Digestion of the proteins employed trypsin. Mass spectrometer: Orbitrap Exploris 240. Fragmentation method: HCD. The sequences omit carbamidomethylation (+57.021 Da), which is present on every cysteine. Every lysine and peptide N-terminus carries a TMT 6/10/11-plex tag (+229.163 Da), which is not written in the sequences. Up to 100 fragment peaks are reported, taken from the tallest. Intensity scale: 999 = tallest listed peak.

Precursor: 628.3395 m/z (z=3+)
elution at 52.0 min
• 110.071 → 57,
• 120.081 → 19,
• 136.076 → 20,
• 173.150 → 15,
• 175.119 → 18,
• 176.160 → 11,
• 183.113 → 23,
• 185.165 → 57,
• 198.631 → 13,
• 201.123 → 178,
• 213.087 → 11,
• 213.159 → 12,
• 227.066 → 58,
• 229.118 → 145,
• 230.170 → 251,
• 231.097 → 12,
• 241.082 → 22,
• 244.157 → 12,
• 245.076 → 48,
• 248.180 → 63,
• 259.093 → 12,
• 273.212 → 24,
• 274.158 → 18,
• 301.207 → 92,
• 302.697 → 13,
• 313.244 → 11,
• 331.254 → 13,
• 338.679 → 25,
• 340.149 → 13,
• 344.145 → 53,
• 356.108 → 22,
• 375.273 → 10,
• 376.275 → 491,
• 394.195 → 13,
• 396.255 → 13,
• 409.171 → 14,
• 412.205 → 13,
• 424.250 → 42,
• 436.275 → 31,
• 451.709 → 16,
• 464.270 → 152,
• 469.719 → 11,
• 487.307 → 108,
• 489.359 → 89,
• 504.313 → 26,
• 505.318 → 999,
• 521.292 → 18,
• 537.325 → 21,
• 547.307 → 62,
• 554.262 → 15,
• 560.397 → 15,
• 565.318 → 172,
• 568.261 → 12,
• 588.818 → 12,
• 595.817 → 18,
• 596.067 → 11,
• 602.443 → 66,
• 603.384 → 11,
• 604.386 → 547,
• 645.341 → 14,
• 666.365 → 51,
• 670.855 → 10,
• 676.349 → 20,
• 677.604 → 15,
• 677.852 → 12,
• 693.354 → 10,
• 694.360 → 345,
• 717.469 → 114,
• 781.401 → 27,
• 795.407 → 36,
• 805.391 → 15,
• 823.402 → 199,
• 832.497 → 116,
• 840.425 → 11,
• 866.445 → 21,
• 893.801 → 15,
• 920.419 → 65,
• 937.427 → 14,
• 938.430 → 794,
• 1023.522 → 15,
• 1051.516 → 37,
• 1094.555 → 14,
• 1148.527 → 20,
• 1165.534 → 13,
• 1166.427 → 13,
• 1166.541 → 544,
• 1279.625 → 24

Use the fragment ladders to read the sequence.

For precursor m/z 628.3395 and charge 3+: neutral mass 1881.997 Da.

y series read C-terminus first; origin at water plus a proton (19.018):
y1 376.275: +357.257 = K(+229.16)
y2 505.318: +129.043 = E
y3 604.386: +99.068 = V
y4 717.469: +113.083 = L/I
y5 832.497: +115.028 = D
Last y -> MH+ (whole peptide): 1050.51 = an unread stretch

Beginning at a proton (1.007), read the b ions from the N-terminus:
b1 301.207: +300.200 = A with the terminal +229.16
b2 464.270: +163.063 = Y
b3 565.318: +101.048 = T
b4 694.360: +129.042 = E
b5 823.402: +129.042 = E
b6 938.430: +115.028 = D
b7 1051.516: +113.086 = L/I
b8 1166.541: +115.025 = D
b9 1279.625: +113.084 = L/I
MH+ less water exceeds the last b ion by 585.37, corresponding to an unread stretch

Match = AYTEEDLDLVEK, mass (calc.) = 1881.998 Da. The steps do not tell L from I, so the letters chosen there are not shown by the ladders.

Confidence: very high
Peak annotations: y2 at 505.318, b6 at 938.430, y3 at 604.386, b8 at 1166.541, y1 at 376.275, b4 at 694.360, intact tag at 230.170, b5 at 823.402, internal DL-CO at 201.123, b3 at 565.318, b2 at 464.270, internal DL at 229.118, y5 at 832.497, y4 at 717.469, y2-H2O at 487.307, b1 at 301.207, b6-H2O at 920.419, b3-H2O at 547.307, internal ED-H2O at 227.066, internal LV-CO at 185.165, internal DLD at 344.145, a4 at 666.365, internal ED at 245.076, b7 at 1051.516, a5 at 795.407, a2 at 436.275, a1 at 273.212, b9 at 1279.625, internal EE-H2O at 241.082, a3 at 537.325, b4-H2O at 676.349, immonium Y at 136.076, b8-H2O at 1148.527, a7 at 1023.522, b5-H2O at 805.391, y3^2 at 302.697, internal LV at 213.159, internal TE at 231.097, internal EE at 259.093, y2-H2O^2 at 244.157, internal TE-H2O at 213.087